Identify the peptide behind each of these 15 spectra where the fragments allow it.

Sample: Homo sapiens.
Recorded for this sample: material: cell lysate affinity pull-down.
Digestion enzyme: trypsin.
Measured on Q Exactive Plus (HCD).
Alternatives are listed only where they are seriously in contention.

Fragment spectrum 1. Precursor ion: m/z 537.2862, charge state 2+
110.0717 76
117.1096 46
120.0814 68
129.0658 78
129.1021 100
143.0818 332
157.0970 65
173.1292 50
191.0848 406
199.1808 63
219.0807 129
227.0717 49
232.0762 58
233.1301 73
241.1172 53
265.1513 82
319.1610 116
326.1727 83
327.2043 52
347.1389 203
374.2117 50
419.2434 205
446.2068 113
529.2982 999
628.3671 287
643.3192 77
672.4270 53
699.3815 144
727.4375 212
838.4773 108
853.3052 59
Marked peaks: y2 +D[+57.0215]K (319.1610) | y4 +PL (529.2982) | y4²⁺ (265.1513) | y5 +V (628.3671) | y6 +V (727.4375) | b2 +SM (219.0807) | b3 +Q (347.1389) | b4 +V (446.2068) | y1-H2O (129.1021) | y7-H2O²⁺ (419.2434) | a2 (191.0848) | internal QVV (327.2043)
Best match: SMQVVPLD[+57.0215]K [75%]

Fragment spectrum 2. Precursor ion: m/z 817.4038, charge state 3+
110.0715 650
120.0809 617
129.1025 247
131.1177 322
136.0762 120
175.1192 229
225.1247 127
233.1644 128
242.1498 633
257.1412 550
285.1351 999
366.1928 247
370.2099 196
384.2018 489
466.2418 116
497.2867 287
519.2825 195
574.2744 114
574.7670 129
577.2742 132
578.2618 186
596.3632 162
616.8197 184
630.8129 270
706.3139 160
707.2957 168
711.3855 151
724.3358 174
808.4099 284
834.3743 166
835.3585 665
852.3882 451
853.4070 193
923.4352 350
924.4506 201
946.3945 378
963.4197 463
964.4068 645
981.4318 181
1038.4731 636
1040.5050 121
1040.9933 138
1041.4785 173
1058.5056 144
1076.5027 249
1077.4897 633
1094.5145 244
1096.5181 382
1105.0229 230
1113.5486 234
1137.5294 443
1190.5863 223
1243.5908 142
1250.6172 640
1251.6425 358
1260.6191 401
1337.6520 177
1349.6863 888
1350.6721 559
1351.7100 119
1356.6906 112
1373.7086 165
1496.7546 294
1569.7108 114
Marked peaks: none
Best match: no peptide assigned

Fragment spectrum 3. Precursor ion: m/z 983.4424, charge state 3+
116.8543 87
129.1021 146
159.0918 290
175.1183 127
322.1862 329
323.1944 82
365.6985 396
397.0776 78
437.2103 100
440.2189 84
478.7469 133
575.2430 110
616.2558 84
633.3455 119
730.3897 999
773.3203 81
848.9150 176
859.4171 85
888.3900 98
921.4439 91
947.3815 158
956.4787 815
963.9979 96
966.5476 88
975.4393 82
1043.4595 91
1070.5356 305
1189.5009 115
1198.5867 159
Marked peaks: y1 +R (175.1183) | y2 +F (322.1862) | y3 +D (437.2103) | y5 +PV (633.3455) | y6 +P (730.3897) | y6²⁺ (365.6985) | y7 +E (859.4171) | y8 +P (956.4787) | y8²⁺ (478.7469) | y9 +N (1070.5356) | y10 +Q (1198.5867) | b5 (575.2430) | b8 +ENE (947.3815) | b10 +LE (1189.5009) | imm. W (159.0918)
Best match: M[+15.9949]LDQAENELENGTTWQNPEPPVDFR selected as M+2 [80%]

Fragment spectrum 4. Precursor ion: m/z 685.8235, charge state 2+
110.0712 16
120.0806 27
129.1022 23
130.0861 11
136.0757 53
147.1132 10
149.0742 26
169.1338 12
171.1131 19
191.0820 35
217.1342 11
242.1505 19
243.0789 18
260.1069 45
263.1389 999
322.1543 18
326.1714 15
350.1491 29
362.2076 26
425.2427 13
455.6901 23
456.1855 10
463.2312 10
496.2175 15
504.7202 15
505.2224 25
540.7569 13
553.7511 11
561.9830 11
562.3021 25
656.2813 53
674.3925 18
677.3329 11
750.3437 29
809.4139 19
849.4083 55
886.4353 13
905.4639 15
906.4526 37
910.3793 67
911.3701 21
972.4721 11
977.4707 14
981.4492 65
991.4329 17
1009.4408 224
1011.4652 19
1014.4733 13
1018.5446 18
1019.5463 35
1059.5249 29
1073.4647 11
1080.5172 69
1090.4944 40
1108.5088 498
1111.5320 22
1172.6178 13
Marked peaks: y2 +PF (263.1389) | y3 +V (362.2076) | y10 (1111.5320) | b2 +MQ (260.1069) | b8 (910.3793) | b8²⁺ (455.6901) | b9 +V (1009.4408) | b9²⁺ (505.2224) | b10 +V (1108.5088) | b2-NH3 (243.0789) | b9-H2O (991.4329) | b9-H2O²⁺ (496.2175) | b10-H2O (1090.4944) | a9 (981.4492) | a10 (1080.5172) | internal PEV (326.1714) | internal PEVV (425.2427) | internal HPEV (463.2312) | imm. H (110.0712) | imm. F (120.0806)
Best match: MQTADHPEVVPF [55%]

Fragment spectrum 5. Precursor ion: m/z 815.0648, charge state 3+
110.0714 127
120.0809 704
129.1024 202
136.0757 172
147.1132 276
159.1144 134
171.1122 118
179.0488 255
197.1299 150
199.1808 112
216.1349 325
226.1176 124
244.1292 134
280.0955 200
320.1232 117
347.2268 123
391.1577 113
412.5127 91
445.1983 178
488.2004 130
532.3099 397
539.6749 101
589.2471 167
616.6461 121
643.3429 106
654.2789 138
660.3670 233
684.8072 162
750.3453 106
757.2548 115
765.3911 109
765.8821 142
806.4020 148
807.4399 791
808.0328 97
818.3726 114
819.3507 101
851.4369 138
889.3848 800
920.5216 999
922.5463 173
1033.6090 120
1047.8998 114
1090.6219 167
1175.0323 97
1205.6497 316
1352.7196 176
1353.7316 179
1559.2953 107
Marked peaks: y1 +K (147.1132) | y3 +SL (347.2268) | y5 +GQ (532.3099) | y6 +Q (660.3670) | y7 +F (807.4399) | y8 +I (920.5216) | y9 +I (1033.6090) | y10 +G (1090.6219) | y11 +D (1205.6497) | y12 +F (1352.7196) | b2 +[+57.0215]-SV (244.1292) | b4 +DE (488.2004) | b5 +T (589.2471) | b8 +TQA (889.3848) | y1-H2O (129.1024) | y6-NH3 (643.3429) | b2-H2O (226.1176) | a2 (216.1349) | internal GI (171.1122) | internal FDG (320.1232) | imm. F (120.0809) | y12 13C (1353.7316)
Best match: [+57.0215]-SVDETTQAMAFDGIIFQGQSLK [75%]

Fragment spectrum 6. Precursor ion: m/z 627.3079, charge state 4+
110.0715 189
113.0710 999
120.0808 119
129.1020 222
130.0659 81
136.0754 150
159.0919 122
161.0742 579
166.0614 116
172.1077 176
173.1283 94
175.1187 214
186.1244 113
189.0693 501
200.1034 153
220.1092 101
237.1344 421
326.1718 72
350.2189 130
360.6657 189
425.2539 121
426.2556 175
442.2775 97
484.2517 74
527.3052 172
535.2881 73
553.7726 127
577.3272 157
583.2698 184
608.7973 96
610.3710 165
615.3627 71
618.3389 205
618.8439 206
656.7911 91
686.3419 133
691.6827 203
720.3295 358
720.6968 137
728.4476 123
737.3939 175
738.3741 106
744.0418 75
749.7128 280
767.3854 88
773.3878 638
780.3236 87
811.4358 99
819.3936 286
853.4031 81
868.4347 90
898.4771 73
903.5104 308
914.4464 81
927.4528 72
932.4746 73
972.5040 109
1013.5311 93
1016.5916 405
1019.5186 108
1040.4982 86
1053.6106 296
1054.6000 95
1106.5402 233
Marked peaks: y1 +R (175.1187) | y4 +YMN (583.2698) | y5 +H (720.3295) | y5²⁺ (360.6657) | y6 +V (819.3936) | y7 +I (932.4746) | y8 +S (1019.5186) | y9 +S (1106.5402) | y9²⁺ (553.7726) | y18³⁺ (691.6827) | y19³⁺ +S (720.6968) | y20³⁺ +S (749.7128) | y21³⁺ +A (773.3878) | b2 +GM (189.0693) | y10-H2O²⁺ (608.7973) | a2 (161.0742) | internal IVH (350.2189) | imm. H (110.0715) | imm. Y (136.0754) | imm. W (159.0919)
Best match: GMASSPGR[+28.0313]GGISWQSSIVHYMNR [65%]

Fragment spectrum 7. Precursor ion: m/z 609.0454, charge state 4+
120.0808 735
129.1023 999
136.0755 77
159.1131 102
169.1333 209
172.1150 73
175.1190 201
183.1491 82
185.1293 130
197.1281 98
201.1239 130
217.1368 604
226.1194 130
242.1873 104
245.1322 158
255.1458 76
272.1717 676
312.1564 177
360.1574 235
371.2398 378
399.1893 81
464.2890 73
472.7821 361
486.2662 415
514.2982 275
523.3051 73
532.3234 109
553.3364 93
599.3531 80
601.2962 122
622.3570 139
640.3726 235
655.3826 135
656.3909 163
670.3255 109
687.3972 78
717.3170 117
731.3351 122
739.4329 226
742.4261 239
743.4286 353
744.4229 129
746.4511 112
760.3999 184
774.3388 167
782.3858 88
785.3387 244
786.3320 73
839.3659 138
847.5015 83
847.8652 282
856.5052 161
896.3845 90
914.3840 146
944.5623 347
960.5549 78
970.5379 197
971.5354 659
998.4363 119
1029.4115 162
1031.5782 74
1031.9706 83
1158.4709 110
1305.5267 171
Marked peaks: y1 +R (175.1190) | y2 +P (272.1717) | y3 +V (371.2398) | y4 +D (486.2662) | y5 +D (601.2962) | y6 +S[-18.0106] (670.3255) | y7 +D (785.3387) | y8 +E (914.3840) | y9 +D (1029.4115) | y10 +E (1158.4709) | y11 +F (1305.5267) | y12²⁺ +K (717.3170) | y13²⁺ +N (774.3388) | y14²⁺ +F (847.8652) | y17²⁺ +DSV (998.4363) | y19³⁺ +PV (731.3351) | b2 +KL (242.1873) | b5 +PVD (553.3364) | b6 +S (640.3726) | b7 +V (739.4329) | b13²⁺ (760.3999) | b18²⁺ (1031.9706) | y2-NH3 (255.1458) | y8-H2O (896.3845) | y14-NH3²⁺ (839.3659) | b6-H2O (622.3570) | internal PV-CO (169.1333) | internal PV (197.1281) | internal PVD (312.1564) | internal PVDS (399.1893) | imm. F (120.0808)
Best match: KLPVDSVFNKFEDEDS[-18.0106]DDVPR [65%]; KLPVDSVFNKFEDED[-18.0106]SDDVPR [15%]

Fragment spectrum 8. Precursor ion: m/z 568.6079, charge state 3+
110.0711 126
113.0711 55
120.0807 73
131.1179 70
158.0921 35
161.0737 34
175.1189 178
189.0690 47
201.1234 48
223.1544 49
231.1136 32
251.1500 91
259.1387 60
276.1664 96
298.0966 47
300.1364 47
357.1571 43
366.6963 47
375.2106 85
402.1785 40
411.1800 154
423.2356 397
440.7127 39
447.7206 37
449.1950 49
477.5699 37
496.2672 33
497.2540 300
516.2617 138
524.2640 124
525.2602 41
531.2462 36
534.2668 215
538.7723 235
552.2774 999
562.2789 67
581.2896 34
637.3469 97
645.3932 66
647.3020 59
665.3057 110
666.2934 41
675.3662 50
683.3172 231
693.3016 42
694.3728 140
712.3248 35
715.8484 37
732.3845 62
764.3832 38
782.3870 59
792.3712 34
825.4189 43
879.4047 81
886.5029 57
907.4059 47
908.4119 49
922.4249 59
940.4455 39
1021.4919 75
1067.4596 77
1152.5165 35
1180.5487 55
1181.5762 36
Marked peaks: y1 +R (175.1189) | y2 +T (276.1664) | y3 +F (423.2356) | y4 +E (552.2774) | y5 +M (683.3172) | y6 +V (782.3870) | y7 +N[-17.0265] (879.4047) | y9 +GM (1067.4596) | y10 +L (1180.5487) | y12²⁺ +HL (715.8484) | y12³⁺ (477.5699) | b3 +LC[+57.0215]H (411.1800) | b4 +L (524.2640) | b5 +L (637.3469) | b6 +G (694.3728) | b7 +M (825.4189) | b8 +N[-17.0265] (922.4249) | b9 +V (1021.4919) | y1-NH3 (158.0921) | y2-NH3 (259.1387) | y4-H2O (534.2668) | y5-H2O (665.3057) | y5-NH3 (666.2934) | y6-H2O (764.3832) | a4 (496.2672) | internal GM-CO (161.0737) | internal GM (189.0690) | internal HL-CO (223.1544) | internal VM (231.1136) | internal HL (251.1500) | internal C[+57.0215]H (298.0966) | imm. H (110.0711) | imm. F (120.0807)
Best match: LC[+57.0215]HLLGMN[-17.0265]VMEFTR [90%]
Calculated mass: 1702.7993 Da
Error: +1.5 ppm
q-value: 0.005

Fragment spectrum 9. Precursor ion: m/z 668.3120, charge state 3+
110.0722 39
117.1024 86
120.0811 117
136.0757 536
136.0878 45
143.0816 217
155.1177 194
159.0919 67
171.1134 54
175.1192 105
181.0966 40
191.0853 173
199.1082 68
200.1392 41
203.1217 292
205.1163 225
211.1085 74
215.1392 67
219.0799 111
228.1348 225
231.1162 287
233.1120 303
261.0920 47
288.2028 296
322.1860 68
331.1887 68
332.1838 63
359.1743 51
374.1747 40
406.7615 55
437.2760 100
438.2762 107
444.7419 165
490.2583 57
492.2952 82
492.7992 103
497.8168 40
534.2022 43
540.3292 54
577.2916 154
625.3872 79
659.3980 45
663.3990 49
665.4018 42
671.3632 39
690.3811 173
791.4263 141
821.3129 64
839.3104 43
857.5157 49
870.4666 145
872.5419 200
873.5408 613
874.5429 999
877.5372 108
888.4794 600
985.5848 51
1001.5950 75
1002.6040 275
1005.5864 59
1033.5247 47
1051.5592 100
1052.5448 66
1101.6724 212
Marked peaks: y1 +R (175.1192) | y2 +I (288.2028) | y4 +SD (490.2583) | y5 +S (577.2916) | y6 +I (690.3811) | y7 +T (791.4263) | y8 +P (888.4794) | y8²⁺ (444.7419) | y9 +Y (1051.5592) | b2 +SM (219.0799) | b7 (839.3104) | y8-H2O (870.4666) | y9-H2O (1033.5247) | a2 (191.0853) | internal MEL (374.1747) | internal SWME (534.2022) | imm. Y (136.0757) | imm. W (159.0919)
Best match: SMSSWMELYPTISSDIR [99%]
Calculated mass: 2001.9176 Da
Error: -1.7 ppm
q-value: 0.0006
Peptide ends: one end was not made by the enzyme

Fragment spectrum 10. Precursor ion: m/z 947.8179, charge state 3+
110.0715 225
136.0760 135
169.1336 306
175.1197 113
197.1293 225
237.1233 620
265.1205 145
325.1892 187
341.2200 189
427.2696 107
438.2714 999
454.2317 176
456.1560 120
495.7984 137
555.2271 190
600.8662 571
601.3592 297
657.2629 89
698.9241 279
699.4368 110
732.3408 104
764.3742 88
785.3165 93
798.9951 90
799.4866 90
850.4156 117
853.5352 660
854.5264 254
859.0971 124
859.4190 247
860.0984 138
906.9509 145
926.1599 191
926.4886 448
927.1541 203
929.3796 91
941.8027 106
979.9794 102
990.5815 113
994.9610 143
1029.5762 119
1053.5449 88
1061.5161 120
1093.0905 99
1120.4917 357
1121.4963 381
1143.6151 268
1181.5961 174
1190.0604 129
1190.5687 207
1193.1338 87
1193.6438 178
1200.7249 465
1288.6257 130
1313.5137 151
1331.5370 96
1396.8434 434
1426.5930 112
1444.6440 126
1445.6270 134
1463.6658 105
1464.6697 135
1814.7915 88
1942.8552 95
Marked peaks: none
Best match: no peptide assigned

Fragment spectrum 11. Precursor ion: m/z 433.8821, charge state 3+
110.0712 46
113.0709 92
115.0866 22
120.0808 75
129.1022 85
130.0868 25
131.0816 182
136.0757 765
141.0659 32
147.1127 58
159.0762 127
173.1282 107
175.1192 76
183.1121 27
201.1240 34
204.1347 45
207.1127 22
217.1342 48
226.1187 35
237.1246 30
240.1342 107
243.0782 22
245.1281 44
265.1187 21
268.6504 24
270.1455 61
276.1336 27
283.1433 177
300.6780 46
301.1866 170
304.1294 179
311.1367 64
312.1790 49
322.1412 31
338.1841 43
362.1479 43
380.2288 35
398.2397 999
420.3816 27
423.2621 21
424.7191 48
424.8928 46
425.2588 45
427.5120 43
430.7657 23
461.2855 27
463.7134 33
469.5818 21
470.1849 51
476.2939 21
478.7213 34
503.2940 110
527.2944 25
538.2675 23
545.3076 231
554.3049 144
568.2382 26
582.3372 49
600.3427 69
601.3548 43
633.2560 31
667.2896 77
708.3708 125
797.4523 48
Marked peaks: y1 +R (175.1192) | y2 +H (312.1790) | y3 +L (425.2588) | y4 +E (554.3049) | b2 +PQ (226.1187) | b4 +N[+0.9840]E (470.1849) | b5 +Y (633.2560) | y4-H2O²⁺ (268.6504) | imm. H (110.0712) | imm. Y (136.0757)
Best match: PQN[+0.9840]EYIELHR [75%]

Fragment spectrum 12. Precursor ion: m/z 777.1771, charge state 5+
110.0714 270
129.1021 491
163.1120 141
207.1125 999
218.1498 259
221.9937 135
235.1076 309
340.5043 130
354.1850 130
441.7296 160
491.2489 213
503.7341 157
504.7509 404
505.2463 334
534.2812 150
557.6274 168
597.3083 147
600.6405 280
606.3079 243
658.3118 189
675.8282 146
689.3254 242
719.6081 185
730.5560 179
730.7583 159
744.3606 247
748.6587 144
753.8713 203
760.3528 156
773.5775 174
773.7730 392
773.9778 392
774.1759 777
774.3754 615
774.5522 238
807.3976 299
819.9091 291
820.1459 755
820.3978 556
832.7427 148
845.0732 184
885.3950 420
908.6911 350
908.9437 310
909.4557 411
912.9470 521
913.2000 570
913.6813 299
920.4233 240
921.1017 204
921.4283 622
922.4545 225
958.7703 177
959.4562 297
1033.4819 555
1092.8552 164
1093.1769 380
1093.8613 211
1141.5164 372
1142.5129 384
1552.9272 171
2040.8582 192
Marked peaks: y6 (658.3118) | y9²⁺ +SNF (503.7341) | y16²⁺ (885.3950) | y19²⁺ +PAK (1033.4819) | y19³⁺ (689.3254) | y21²⁺ +SE (1141.5164) | y26³⁺ (921.1017) | y31³⁺ (1092.8552) | b2 +SF (235.1076) | b9²⁺ (504.7509) | b14²⁺ (744.3606) | b15³⁺ +L (534.2812) | b17²⁺ +SE (908.9437) | b17³⁺ (606.3079) | b27³⁺ (959.4562) | y1-H2O (129.1021) | a2 (207.1125) | precursor-H2O⁵⁺ (773.5775) | precursor-NH3⁵⁺ (773.7730) | imm. H (110.0714) | precursor-NH3⁵⁺ 13C (773.9778) | precursor-NH3⁵⁺ 13C2 (774.1759) | precursor-NH3⁵⁺ 13C3 (774.3754) | y26³⁺ 13C (921.4283)
Best match: SFENKPPAHIAASHLSEPAKPAHSQN[+0.9840]QSNFSSYSSK [45%]; SFENKPPAHIAASHLSEPAKPAHSQNQSN[+0.9840]FSSYSSK [25%]; SFENKPPAHIAASHLSEPAKPAHSQNQ[+0.9840]SNFSSYSSK [10%]; SFENKPPAHIAASHLSEPAKPAHSQ[+0.9840]NQSNFSSYSSK [5%]

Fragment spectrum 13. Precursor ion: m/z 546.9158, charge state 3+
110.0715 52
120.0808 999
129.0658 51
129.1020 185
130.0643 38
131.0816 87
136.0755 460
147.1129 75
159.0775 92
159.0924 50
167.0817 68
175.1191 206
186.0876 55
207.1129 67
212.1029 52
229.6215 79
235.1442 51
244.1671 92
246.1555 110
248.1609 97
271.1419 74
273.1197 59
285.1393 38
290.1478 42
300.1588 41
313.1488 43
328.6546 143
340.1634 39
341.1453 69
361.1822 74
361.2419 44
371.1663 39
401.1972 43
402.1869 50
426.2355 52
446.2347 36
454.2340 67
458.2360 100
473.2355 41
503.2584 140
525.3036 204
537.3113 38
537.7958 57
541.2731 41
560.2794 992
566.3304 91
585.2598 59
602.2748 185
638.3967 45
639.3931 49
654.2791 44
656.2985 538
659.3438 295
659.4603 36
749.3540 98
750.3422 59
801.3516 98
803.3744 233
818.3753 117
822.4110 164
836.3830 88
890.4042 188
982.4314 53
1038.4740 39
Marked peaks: y1 +R (175.1191) | y2 +D (290.1478) | y3 +A (361.1822) | y4 +P (458.2360) | y4²⁺ (229.6215) | y5 +T[-18.0106] (541.2731) | y5²⁺ (271.1419) | y6 +D (656.2985) | y6²⁺ (328.6546) | y7 +F (803.3744) | y7²⁺ (402.1869) | y8 +S (890.4042) | b4 (473.2355) | b5 +E (602.2748) | b6 +F (749.3540) | b7 +S (836.3830) | y2-NH3 (273.1197) | b5-NH3 (585.2598) | b7-H2O (818.3753) | imm. F (120.0808)
Best match: KSEQEFSFDT[-18.0106]PADR [85%]
Calculated mass: 1637.7322 Da
Error: -4.0 ppm
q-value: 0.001

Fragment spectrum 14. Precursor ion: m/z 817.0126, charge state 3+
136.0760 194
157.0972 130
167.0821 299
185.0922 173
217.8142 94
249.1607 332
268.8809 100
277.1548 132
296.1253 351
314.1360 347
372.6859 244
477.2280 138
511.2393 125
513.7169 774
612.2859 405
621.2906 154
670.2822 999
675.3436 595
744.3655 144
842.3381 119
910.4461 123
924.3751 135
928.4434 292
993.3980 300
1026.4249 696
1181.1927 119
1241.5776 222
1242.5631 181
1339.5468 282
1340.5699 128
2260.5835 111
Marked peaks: y6 (675.3436) | y7 +S[+79.9663] (842.3381) | y9 +PS (1026.4249) | y9²⁺ (513.7169) | y12 +PSE (1339.5468) | y12²⁺ (670.2822) | b2 +YL (277.1548) | b4 +AE (477.2280) | b8 (924.3751) | y7-H3PO4 (744.3655) | y7-H3PO4²⁺ (372.6859) | y9-H3PO4 (928.4434) | y12-H3PO4 (1241.5776) | y12-H3PO4²⁺ (621.2906) | b9-H2O (993.3980) | a2 (249.1607) | internal PS-CO (157.0972) | internal PS-H2O (167.0821) | internal PS (185.0922) | internal PSE-H2O (296.1253) | internal PSE (314.1360) | imm. Y (136.0760)
Best match: YLAEDSNMSVPSEPSS[+79.9663]PQSSTR [90%]
Calculated mass: 2448.0152 Da
Error: +0.3 ppm
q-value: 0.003

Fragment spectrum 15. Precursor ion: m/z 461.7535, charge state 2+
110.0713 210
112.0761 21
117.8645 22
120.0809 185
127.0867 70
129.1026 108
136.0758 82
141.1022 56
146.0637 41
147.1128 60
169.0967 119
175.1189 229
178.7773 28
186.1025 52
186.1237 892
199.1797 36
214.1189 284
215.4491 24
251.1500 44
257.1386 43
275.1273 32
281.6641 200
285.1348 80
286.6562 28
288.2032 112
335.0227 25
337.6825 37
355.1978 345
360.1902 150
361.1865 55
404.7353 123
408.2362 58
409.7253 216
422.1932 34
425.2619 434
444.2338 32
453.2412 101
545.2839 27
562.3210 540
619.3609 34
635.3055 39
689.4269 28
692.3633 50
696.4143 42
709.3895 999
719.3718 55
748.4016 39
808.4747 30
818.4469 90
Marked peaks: y1 +R (175.1189) | y2 +L (288.2032) | y3 +H (425.2619) | y4 +H (562.3210) | y4²⁺ (281.6641) | y5 +F (709.3895) | y5²⁺ (355.1978) | y6²⁺ +V (404.7353) | b2 +NV (214.1189) | b3 +F (361.1865) | b5 +HH (635.3055) | y3-NH3 (408.2362) | y5-NH3 (692.3633) | a2 (186.1237) | precursor-NH3²⁺ (453.2412) | internal HL (251.1500) | internal FH-CO (257.1386) | internal HH (275.1273) | internal FH (285.1348) | internal FHH (422.1932) | imm. H (110.0713) | imm. F (120.0809)
Best match: NVFHHLR [99%]
Calculated mass: 921.4933 Da
Error: -0.9 ppm
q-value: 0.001
Peptide ends: one end was not made by the enzyme